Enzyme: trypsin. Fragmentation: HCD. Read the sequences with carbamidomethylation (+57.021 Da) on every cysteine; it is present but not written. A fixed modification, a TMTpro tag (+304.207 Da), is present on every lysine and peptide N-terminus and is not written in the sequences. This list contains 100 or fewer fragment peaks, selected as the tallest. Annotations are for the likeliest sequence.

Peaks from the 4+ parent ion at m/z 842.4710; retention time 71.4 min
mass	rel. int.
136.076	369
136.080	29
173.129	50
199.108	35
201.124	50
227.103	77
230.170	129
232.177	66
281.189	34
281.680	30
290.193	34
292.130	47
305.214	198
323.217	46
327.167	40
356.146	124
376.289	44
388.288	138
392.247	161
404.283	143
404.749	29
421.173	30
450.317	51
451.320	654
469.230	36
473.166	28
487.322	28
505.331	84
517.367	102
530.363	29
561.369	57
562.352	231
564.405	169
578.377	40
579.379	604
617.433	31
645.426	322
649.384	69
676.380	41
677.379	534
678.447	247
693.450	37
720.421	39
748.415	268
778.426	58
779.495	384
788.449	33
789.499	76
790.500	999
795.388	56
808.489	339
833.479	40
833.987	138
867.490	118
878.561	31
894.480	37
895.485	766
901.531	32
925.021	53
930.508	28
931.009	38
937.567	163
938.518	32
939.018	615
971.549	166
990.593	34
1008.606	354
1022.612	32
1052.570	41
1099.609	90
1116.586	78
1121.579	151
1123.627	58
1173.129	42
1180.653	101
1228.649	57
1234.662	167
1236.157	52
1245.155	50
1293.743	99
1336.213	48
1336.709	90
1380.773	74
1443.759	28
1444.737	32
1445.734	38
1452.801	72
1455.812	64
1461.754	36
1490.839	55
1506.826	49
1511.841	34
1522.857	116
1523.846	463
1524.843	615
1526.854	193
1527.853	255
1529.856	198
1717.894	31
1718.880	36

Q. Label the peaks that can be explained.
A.
136.08: imm Y
281.68: y2-NH3++
290.19: y2++
305.21: tag ion
356.15: int PEE
376.29: a1
404.28: b1
421.17: int YQE
451.32: y1
469.23: int PEEL
517.37: b2
561.37: y2-H2O
562.35: y2-NH3
579.38: y2
617.43: a3
645.43: b3
649.38: int SEK
678.45: y3
778.43: int ESEK
779.50: y4
788.45: int EKPE
808.49: b4
878.56: y5
930.51: b10-NH3++
931.01: b10-NH3++ isotope
939.02: b10++
971.55: b5
1022.61: y7
1099.61: b6
1116.59: b13++
1173.13: b14++
1228.65: b7
1236.16: b16-H2O++
1245.16: b16++
1336.21: b18-H2O++
1336.71: b18-NH3++
1444.74: b9
1445.73: b9 isotope
1490.84: y11

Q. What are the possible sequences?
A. VLQYYQESEKPEELGSVTVQK
Posterior probability: 99%